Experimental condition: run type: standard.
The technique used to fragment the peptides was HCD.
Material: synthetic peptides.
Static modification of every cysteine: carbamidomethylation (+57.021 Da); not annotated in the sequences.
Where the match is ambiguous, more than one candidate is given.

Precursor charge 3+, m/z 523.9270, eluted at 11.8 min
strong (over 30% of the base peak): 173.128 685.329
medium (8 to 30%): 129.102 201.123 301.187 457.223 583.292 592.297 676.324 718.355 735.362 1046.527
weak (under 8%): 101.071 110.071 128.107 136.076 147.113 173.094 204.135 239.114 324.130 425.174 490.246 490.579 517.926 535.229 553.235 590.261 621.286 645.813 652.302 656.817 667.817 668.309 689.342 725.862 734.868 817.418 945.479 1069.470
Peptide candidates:
1. TVGEHTQVKCEPGK (very strong, 99%)
Mods: only the fixed ones; Elemental formula: C65H108N20O23S; Calculated mass: 1568.7617 Da; Precursor mass error: -1.6 ppm; Explained intensity: 88%; Bonds covered: 12 of 13
Peak annotations: 101.071 [immonium Q], 110.071 [immonium H], 129.102 [y1-H2O], 147.113 [y1], 173.128 [a2], 201.123 [b2], 204.135 [y2], 239.114 [int(HT)], 301.187 [y3], 324.130 [int(GEH)], 425.174 [int(GEHT)], 457.223 [y12+++], 490.246 [y13+++], 490.579 [y13+++ M+1], 517.926 [prec-H2O+++], 583.292 [y10-H2O++], 590.261 [y5], 592.297 [y10++], 656.817 [y11++], 676.324 [y12-H2O++], 685.329 [y12++], 718.355 [y6], 725.862 [y13-H2O++], 734.868 [y13++], 817.418 [y7], 945.479 [y8], 1046.527 [y9]